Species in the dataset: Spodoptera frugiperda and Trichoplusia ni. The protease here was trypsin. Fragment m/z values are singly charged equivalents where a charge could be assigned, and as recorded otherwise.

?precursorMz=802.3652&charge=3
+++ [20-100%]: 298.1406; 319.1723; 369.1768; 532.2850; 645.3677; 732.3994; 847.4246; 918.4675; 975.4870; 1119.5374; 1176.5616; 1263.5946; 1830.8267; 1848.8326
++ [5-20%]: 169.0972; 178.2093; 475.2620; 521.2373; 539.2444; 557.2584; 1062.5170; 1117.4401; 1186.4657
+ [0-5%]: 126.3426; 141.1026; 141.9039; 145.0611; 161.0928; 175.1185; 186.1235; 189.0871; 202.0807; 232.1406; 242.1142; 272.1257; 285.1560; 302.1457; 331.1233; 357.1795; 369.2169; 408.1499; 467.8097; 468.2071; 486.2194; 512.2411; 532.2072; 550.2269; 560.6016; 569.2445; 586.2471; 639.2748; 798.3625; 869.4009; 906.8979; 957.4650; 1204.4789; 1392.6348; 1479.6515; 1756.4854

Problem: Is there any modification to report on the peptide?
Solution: Negative.

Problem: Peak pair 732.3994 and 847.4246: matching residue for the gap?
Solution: It works out to 115.0252, which fits aspartate (D) (residue mass 115.0269).

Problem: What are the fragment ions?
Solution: [(175.1185, "y1 +R"), (232.1406, "y2 +G"), (319.1723, "y3 +S"), (475.2620, "y5 +GV"), (532.2850, "y6 +G"), (645.3677, "y7 +I"), (732.3994, "y8 +S"), (847.4246, "y9 +D"), (918.4675, "y10 +A"), (975.4870, "y11 +G"), (1062.5170, "y12 +S"), (1119.5374, "y13 +G"), (1176.5616, "y14 +G"), (1263.5946, "y15 +S"), (1392.6348, "y16 +E"), (1848.8326, "y22"), (189.0871, "b2 +TS"), (357.1795, "b4 +PA"), (486.2194, "b5 +E"), (557.2584, "b6 +A"), (798.3625, "b9 +PGS"), (869.4009, "b10 +A"), (302.1457, "y3-NH3"), (1830.8267, "y22-H2O"), (468.2071, "b5-H2O"), (539.2444, "b6-H2O"), (161.0928, "a2"), (141.1026, "int PA-CO"), (145.0611, "int GS"), (169.0972, "int PA"), (202.0807, "int SGG"), (242.1142, "int PGS"), (272.1257, "int AEA"), (298.1406, "int PAE"), (331.1233, "int ESGG"), (369.1768, "int PAEA")]

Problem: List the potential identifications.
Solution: TSPAEAPGSAGSESGGSGADSIGGVSGR
Probability correct: 99%